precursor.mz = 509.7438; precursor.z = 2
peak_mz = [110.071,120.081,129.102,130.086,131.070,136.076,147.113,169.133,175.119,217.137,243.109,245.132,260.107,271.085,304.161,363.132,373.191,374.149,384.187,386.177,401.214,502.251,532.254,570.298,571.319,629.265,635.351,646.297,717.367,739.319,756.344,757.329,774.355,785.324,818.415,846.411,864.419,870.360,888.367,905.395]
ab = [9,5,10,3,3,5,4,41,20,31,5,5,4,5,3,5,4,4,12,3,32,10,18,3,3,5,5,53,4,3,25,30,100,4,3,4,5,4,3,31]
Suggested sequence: LMQNMPER, confident
Modified residues: none
Elemental formula: C41H71N13O13S2
Monoisotopic mass: 1017.4736 Da
Matched intensity: 73%
Peak assignments:
774.36 y6
646.30 y5
401.21 y3
217.14 a2
905.40 y7
757.33 y6-NH3
756.34 y6-H2O
175.12 y1
532.25 y4
384.19 y3-NH3
629.27 y5-NH3
243.11 QN internal
245.13 b2
260.11 MQ internal
373.19 b3
374.15 MQN internal
304.16 y2
888.37 y7-NH3

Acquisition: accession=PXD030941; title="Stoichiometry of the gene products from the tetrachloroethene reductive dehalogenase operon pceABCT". Proteolytic enzyme: trypsin. The experiment used Orbitrap Exploris 480 as its mass spectrometer.